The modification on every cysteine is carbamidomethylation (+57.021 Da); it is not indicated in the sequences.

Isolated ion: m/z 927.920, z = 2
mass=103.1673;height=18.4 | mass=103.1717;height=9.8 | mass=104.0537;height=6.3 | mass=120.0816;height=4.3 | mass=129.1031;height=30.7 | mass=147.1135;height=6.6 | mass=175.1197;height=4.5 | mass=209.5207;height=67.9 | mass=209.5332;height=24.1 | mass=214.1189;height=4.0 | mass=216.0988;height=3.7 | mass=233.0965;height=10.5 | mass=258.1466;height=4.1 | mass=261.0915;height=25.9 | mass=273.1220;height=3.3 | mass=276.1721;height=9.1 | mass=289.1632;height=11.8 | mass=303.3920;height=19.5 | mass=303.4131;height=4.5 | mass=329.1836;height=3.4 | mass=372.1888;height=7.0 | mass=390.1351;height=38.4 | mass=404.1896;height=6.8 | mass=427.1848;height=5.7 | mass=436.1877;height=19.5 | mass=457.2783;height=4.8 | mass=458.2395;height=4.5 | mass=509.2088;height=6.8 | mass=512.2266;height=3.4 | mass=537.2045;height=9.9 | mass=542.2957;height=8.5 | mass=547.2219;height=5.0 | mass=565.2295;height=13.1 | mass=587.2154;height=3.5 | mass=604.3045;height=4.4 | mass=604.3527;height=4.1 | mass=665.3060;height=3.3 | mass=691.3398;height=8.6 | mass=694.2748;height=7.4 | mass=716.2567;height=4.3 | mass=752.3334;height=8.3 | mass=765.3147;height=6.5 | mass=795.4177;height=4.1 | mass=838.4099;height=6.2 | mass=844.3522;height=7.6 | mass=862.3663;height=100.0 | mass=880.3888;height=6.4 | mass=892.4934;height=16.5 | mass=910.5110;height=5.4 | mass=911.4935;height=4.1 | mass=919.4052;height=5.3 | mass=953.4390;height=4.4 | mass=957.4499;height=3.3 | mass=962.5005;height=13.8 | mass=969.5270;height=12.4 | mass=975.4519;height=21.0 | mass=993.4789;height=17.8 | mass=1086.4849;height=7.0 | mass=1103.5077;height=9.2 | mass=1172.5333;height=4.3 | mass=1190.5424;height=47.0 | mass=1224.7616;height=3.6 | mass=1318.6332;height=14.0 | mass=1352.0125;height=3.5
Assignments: 147.1135 is y1 +K, 436.1877 is y3 +CE, 565.2295 is y4 +E, 694.2748 is y5 +E, 765.3147 is y6 +A, 862.3663 is y7 +P, 975.4519 is y8 +L, 1103.5077 is y9 +Q, 1190.5424 is y10 +S, 1318.6332 is y11 +K, 261.0915 is b2 +ME, 390.1351 is b3 +E, 537.2045 is b4 +F, 665.3060 is b5 +K, 752.3334 is b6 +S, 880.3888 is b7 +Q, 993.4789 is b8 +L, 129.1031 is y1-H2O, 258.1466 is y2-H2O, 547.2219 is y4-H2O, 844.3522 is y7-H2O, 1086.4849 is y9-NH3, 1172.5333 is y10-H2O, 233.0965 is a2, 509.2088 is a4, 919.4052 is prec-NH3²⁺, 216.0988 is SQ internal, 276.1721 is FK internal, 329.1836 is SQL internal, 427.1848 is PAEE internal, 457.2783 is KSQL internal, 587.2154 is PAEEC internal, 716.2567 is PAEECE internal, 104.0537 is imm M, 120.0816 is imm F
Best match: MEEFKSQLPAEECEK 99%
Elemental formula: C78H123N19O29S2; Intensity explained: 62%; Bonds covered: 12 of 14; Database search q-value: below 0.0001; Protein match: Heat shock 70 kDa protein cognate 5 (Hsc70-5, P29845); Location: 596-610; Taxon: Drosophila melanogaster

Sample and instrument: Sample source (organism): Drosophila melanogaster. Enzyme used for proteolysis: trypsin. Acquired with HCD fragmentation.